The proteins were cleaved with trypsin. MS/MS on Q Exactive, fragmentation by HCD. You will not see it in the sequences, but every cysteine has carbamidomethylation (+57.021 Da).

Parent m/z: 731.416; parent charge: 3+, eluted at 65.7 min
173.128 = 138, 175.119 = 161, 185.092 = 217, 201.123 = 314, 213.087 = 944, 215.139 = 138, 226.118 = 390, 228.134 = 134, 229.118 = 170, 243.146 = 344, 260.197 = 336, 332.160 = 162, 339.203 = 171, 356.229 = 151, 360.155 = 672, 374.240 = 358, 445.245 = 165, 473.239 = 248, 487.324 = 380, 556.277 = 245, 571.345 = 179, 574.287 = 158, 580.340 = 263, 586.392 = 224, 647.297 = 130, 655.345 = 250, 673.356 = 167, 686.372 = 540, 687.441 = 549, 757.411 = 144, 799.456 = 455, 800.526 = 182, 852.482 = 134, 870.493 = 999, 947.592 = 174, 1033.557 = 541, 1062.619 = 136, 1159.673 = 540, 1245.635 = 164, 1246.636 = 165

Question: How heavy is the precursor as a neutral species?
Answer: Mass (neutral) 2191.226 Da, computed as (m/z − 1.00728) × 3.

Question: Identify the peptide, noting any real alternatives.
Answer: KTQ[+0.9840]VLDIAYPDFITVLNKL (confidence 0.95)

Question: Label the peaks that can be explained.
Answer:
173.128	int. TV-CO
185.092	int. PD-CO
201.123	int. TV
213.087	int. PD
215.139	int. IT
228.134	int. LN
229.118	int. Q[+0.9840]V
243.146	int. NK
260.197	y2
332.160	int. AYP
356.229	y3-H2O
360.155	int. PDF
374.240	y3
445.245	int. IAYP
473.239	int. PDFI
487.324	y4
571.345	b5
574.287	int. PDFIT
580.340	y10^2
586.392	y5
673.356	int. PDFITV
686.372	b6
687.441	y6
799.456	b7
800.526	y7
852.482	b8-H2O
870.493	b8
947.592	y8
1033.557	b9
1062.619	y9
1159.673	y10
1245.635	b11
1246.636	b11 M+1

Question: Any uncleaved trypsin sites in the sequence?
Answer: No cut occurred after K1 and K18, so the count is 2.

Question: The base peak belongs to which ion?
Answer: m/z 870.493 is identified as b8, representing the first 8 residues (KTQVLDIA), charge 1+.

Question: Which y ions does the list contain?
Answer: y2, y3, y4, y5, y6, y7, y8, y9 and y10.

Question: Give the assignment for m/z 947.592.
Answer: Ion y8 is the peak at m/z 947.592: the last 8 residues (FITVLNKL), charge 1+.